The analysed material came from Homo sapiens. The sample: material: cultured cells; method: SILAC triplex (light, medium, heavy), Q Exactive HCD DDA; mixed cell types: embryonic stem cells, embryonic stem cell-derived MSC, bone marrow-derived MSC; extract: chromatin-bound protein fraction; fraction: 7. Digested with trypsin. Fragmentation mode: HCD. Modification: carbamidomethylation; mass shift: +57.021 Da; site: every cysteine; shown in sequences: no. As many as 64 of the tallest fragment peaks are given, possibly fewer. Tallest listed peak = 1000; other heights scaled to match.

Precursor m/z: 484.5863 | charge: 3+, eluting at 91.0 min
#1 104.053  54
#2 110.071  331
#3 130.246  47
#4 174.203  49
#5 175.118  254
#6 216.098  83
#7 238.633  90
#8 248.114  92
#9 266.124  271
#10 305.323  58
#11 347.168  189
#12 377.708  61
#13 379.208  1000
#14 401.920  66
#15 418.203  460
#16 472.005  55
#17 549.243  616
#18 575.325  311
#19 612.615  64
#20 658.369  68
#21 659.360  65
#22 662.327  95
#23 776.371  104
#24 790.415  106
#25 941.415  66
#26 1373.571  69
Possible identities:
1) HGAIPVTNLMAGDR | very strong, 99%
Modified residues: none
Calculated monoisotopic mass: 1450.7351 Da
Intensity explained: 87%
Bonds covered: 10 of 13
Labelled peaks: 379.208 b4 | 549.243 y5 | 418.203 y4 | 110.071 Imm-H | 575.325 b6 | 266.124 b3 | 175.118 y1 | 347.168 y3 | 790.415 b8 | 776.371 y7 | 662.327 y6 | 248.114 b3-H2O | 238.633 b5²⁺ | 216.098 internal TN | 658.369 b7-H2O | 104.053 Imm-M